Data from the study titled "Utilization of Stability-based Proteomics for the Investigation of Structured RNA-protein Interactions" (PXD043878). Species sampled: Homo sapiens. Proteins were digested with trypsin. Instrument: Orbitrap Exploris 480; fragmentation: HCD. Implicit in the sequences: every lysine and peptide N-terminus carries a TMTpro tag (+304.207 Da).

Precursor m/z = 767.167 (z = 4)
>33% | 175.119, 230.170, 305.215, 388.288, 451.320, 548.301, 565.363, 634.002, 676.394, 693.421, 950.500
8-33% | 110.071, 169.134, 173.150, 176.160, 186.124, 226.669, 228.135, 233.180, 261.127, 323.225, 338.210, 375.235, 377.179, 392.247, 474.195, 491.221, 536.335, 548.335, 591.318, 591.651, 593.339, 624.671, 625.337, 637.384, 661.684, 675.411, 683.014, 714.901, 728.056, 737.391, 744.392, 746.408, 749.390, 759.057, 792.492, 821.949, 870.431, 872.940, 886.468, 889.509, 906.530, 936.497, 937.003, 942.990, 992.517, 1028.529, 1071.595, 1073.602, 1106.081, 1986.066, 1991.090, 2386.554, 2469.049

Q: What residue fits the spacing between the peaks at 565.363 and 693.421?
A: That is a gap of 128.058, so it matches glutamine (Q) (residue mass 128.059).

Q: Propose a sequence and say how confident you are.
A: GRMSMKEVDEQM[Oxidation]LNVQNK (99%)

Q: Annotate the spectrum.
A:
305.215  intact tag
451.320  y1
548.301  b9^3
548.335  y2-17
565.363  y2
591.318  b10^3
591.651  b10^3 M+1
634.002  b11^3
675.411  y3-18
676.394  y3-17
683.014  b12^3
693.421  y3
714.901  b7^2
792.492  y4
821.949  b9^2
886.468  b10^2
889.509  y5-17
906.530  y5
950.500  b11^2

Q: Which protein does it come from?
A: Tubulin beta-4B chain (TUBB4B, P68371), residues 319 to 336; number of other genes with the same peptide: 3.

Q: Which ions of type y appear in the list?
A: y1, y2, y3, y4 and y5.